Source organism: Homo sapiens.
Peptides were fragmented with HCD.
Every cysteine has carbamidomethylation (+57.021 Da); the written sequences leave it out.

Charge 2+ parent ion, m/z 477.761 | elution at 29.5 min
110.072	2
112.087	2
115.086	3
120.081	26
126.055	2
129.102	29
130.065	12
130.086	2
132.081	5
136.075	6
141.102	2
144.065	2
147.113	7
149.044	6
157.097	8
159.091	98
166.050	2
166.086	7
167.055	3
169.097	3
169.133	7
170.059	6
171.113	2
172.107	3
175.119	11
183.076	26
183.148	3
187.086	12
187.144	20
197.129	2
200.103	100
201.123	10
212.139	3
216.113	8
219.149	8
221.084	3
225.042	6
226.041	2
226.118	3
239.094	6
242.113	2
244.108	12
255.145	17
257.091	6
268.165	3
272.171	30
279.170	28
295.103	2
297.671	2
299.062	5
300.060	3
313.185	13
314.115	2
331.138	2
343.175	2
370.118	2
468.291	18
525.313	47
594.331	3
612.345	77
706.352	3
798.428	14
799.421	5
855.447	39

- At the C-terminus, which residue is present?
  Arginine, symbol R.

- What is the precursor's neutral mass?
  953.507 Da; that is (m/z − 1.00728) times 2.

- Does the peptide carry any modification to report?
  No modification to report.

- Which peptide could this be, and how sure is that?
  {"VGWSGPVPR": "99%"}

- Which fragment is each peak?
  y1 (175.119); y2 (272.171); y4 (468.291); y5 (525.313); y6 (612.345); y7 (798.428); y8 (855.447); b2 (157.097); b3 (343.175); y2-NH3 (255.145); y6-H2O (594.331); y6-H2O++ (297.671); a2 (129.102); int PV-CO (169.133); int PV (197.129); int GW-CO (216.113); int SGP (242.113); int GW (244.108); int GWS (331.138); imm R-NH3 (112.087); imm W (159.091)

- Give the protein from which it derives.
  Host cell factor 1 (HCFC1, P51610), residues 23 to 31.